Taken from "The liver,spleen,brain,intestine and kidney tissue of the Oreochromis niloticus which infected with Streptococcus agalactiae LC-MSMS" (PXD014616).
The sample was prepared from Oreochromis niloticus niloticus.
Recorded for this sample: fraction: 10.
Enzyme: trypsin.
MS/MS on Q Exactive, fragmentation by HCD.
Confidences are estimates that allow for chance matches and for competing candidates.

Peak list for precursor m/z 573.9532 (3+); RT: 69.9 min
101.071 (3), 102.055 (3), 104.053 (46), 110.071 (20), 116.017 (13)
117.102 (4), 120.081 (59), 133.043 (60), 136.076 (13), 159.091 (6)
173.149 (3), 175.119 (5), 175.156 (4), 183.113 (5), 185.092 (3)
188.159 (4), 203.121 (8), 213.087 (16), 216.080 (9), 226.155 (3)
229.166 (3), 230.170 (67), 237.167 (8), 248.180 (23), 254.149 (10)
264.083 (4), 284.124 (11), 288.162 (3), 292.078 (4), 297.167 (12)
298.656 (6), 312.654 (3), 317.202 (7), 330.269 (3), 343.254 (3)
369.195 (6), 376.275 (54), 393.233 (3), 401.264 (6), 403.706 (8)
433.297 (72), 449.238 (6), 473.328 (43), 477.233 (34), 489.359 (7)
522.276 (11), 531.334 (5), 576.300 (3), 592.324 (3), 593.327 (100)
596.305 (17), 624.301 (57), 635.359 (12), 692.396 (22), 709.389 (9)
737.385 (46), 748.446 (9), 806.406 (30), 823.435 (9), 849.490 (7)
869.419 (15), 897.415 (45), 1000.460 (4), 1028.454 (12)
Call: [TMT6plex]-SC[Carbamidomethyl]FLC[Carbamidomethyl]MVC[Carbamidomethyl]GK[TMT6plex]
Confidence in the match: near certain
PTMs: a TMT 6/10/11-plex tag on the N-terminus, carbamidomethylation on C2, carbamidomethylation on C5, carbamidomethylation on C8 and a TMT 6/10/11-plex tag on K10
Molecular formula: C67[13C]8H124N16[15N]2O19S4
Calculated mass: 1718.8382 Da
Intensity explained: 72%
Backbone bonds with an ion: 9 of 9
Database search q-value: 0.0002
Source protein: Cysteine and glycine-rich protein 1 (CSRP1, I3K300)
Order not shown by the fragments: none
Peak identities:
101.071 (3) none, 102.055 (3) none, 104.053 (46) imm(M), 110.071 (20) none, 116.017 (13) none
117.102 (4) none, 120.081 (59) imm(F), 133.043 (60) imm(C(cam)), 136.076 (13) none, 159.091 (6) none
173.149 (3) none, 175.119 (5) none, 175.156 (4) none, 183.113 (5) none, 185.092 (3) none
188.159 (4) none, 203.121 (8) none, 213.087 (16) none, 216.080 (9) none, 226.155 (3) none
229.166 (3) none, 230.170 (67) tag ion, 237.167 (8) none, 248.180 (23) none, 254.149 (10) none
264.083 (4) C[Carbamidomethyl]M-28 internal, 284.124 (11) none, 288.162 (3) none, 292.078 (4) C[Carbamidomethyl]M internal, 297.167 (12) y3^2
298.656 (6) none, 312.654 (3) none, 317.202 (7) b1, 330.269 (3) none, 343.254 (3) none
369.195 (6) none, 376.275 (54) y1, 393.233 (3) none, 401.264 (6) none, 403.706 (8) y5-17^2
433.297 (72) y2, 449.238 (6) a2, 473.328 (43) none, 477.233 (34) b2, 489.359 (7) none
522.276 (11) none, 531.334 (5) none, 576.300 (3) y3-17, 592.324 (3) none, 593.327 (100) y3
596.305 (17) a3, 624.301 (57) b3, 635.359 (12) none, 692.396 (22) y4, 709.389 (9) a4
737.385 (46) b4, 748.446 (9) none, 806.406 (30) y5-17, 823.435 (9) y5, 849.490 (7) none
869.419 (15) a5, 897.415 (45) b5, 1000.460 (4) a6, 1028.454 (12) b6